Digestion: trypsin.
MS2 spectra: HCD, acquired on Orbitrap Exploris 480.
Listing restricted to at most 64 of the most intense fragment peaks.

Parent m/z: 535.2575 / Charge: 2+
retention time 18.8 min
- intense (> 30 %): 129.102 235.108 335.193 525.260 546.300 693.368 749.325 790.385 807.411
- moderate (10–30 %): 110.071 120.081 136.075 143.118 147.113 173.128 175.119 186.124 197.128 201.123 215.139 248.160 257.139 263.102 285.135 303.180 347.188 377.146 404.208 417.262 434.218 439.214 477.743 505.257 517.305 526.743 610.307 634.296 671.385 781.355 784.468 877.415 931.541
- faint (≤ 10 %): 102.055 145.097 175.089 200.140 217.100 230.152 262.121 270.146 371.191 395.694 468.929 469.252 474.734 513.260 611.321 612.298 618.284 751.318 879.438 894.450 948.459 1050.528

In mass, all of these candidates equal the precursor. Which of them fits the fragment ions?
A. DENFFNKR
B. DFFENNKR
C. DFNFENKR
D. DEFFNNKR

Answer C: DFNFENKR. Match counts for b and y ions: 3 for A, 6 for B, 10 for C and 3 for D.

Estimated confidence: very strong
Explained peaks: 235.108: a2, 807.411: y6, 693.368: y5, 546.300: y4, 790.385: y6-NH3, 120.081: immonium F, 175.119: y1, 404.208: y6^2, 263.102: b2, 477.743: y7^2, 526.743: precursor-NH3^2, 417.262: y3, 377.146: b3, 347.188: y5^2, 102.055: immonium E, 395.694: y6-NH3^2